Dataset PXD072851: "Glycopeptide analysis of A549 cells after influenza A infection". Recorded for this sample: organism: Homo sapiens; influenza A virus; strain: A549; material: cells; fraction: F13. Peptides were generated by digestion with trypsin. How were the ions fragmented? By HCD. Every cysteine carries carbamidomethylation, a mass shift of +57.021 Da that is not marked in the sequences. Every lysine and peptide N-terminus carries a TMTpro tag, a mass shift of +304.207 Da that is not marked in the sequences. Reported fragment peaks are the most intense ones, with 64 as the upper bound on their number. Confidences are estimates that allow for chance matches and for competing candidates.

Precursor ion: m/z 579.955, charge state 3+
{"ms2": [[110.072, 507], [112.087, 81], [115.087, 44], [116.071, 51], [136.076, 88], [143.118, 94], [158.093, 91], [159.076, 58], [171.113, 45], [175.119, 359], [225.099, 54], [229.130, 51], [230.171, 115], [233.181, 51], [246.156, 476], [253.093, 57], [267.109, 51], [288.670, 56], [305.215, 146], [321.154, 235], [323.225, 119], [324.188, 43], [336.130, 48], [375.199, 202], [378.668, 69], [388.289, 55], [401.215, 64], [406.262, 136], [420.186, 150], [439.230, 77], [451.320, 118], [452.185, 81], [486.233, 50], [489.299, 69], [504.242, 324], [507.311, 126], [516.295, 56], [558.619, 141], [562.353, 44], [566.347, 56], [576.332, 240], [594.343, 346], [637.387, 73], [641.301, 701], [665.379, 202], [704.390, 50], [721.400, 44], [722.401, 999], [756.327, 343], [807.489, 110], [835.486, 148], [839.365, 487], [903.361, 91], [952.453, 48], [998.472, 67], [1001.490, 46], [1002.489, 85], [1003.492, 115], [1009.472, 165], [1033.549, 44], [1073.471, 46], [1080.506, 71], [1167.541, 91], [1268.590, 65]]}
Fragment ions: y1 +R = 175.12; y2 +A = 246.16; y3 +E = 375.20; y4 +E = 504.24; y5 +H = 641.30; y5(2+) = 321.15; y6 +D = 756.33; y6(2+) = 378.67; y7 +M[Oxidation] = 903.36; y7(2+) = 452.19; y9 +GI = 1073.47; b1 +T = 406.26; b2 +T = 507.31; b3 +S = 594.34; b4 +A = 665.38; b5 +G = 722.40; b6 +I = 835.49; y1-17 = 158.09; y2-17 = 229.13; y4-18 = 486.23; y7-64 = 839.37; y7-64(2+) = 420.19; y8-64 = 952.45; y9-64 = 1009.47; y10-64 = 1080.51; y11-64 = 1167.54; y12-64 = 1268.59; b2-18 = 489.30; b3-18 = 576.33; b5-18 = 704.39; b8-64 = 1033.55; a3 = 566.35; a4 = 637.39; a6 = 807.49; p-64(3+) = 558.62; GI-28 internal = 143.12; SA internal = 159.08; GI internal = 171.11; DH-28 internal = 225.10; DH internal = 253.09; HE internal = 267.11; imm(H) = 110.07; imm(R-17) = 112.09; intact tag = 305.22
Leading candidate: TTSAGIM[Oxidation]DHEEAR (confidence 99%)
Molecular formula: C64[13C]7H117N19[15N]2O27S | Intensity explained: 85% | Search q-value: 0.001 | From protein: Small ribosomal subunit protein uS8 (RPS15A, P62244) | Protein positions: 105-117 | Taxon: Homo sapiens | Peptide ends: one end was not made by the enzyme | Stretches of unproven order: none